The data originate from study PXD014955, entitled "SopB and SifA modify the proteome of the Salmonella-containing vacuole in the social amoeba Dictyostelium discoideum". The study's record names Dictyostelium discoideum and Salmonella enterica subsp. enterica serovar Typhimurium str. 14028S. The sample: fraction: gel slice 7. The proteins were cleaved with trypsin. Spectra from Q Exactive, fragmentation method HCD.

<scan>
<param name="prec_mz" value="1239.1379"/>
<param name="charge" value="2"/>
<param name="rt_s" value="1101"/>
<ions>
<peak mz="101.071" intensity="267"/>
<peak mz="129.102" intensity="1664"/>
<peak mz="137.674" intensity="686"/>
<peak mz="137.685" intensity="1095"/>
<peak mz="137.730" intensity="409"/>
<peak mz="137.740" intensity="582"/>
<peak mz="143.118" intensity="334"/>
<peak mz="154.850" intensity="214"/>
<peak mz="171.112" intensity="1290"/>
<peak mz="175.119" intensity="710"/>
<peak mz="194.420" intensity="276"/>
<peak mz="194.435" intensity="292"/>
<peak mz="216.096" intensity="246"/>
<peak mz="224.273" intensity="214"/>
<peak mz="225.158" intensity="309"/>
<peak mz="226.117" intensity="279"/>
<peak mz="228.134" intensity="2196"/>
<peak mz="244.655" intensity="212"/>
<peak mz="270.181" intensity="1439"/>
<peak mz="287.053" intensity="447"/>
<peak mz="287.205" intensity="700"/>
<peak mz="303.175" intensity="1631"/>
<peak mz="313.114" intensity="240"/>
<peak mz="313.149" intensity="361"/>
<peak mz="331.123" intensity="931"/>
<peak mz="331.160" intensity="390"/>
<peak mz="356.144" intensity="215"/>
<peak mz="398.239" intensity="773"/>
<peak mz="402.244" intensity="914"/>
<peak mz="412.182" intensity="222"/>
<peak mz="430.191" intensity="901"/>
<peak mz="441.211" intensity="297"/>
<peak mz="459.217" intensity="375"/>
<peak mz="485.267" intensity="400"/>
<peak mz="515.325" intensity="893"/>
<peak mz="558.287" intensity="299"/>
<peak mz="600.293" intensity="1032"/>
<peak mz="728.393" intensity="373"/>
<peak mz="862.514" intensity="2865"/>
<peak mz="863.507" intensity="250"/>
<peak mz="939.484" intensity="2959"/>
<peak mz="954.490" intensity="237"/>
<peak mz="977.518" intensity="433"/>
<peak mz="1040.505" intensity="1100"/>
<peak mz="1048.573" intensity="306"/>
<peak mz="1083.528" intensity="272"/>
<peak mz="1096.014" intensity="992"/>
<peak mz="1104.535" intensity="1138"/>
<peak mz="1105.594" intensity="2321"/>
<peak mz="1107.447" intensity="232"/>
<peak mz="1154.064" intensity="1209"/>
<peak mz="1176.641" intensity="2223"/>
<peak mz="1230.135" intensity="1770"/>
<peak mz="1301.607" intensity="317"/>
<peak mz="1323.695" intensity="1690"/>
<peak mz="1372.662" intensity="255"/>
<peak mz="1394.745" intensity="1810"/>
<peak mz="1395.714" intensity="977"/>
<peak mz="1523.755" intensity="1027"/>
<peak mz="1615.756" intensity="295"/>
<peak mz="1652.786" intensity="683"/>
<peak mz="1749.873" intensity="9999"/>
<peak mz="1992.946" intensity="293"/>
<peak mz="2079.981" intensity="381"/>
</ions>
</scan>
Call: GIVQSDKPEEAFAGADYALLVGAR
Confidence: confident
Elemental formula: C110H173N29O36; Mass error: +0.6 ppm; Intensity explained: 82%; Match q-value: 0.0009; From protein: Probable malate dehydrogenase 2, mitochondrial (mdhB, Q54D04); Residues: 87-110; Species: Dictyostelium discoideum; Precursor neutral mass: 2476.261 Da
Peak assignments: 101.07: immonium Q, 143.12: a2, 171.11: b2, 175.12: y1, 216.10: QS internal, 228.13: VQ internal, 270.18: b3, 303.18: y3, 313.11: QSD-H2O internal, 313.15: SDK-H2O internal, 331.12: QSD internal, 331.16: SDK internal, 356.14: PEE internal, 398.24: b4, 402.24: y4, 430.19: VQSD internal, 459.22: QSDK internal, 485.27: b5, 515.33: y5, 600.29: b6, 728.39: b7, 862.51: y8, 939.48: y18 2+, 954.49: b9, 977.52: y9, 1040.51: y20 2+, 1048.57: y10, 1083.53: b10, 1096.01: y21-NH3 2+, 1104.54: y21 2+, 1105.59: y11, 1154.06: y22 2+, 1176.64: y12, 1230.14: prec-H2O 2+, 1301.61: b12, 1323.70: y13, 1372.66: b13, 1394.75: y14, 1523.76: y15, 1615.76: b16, 1749.87: y17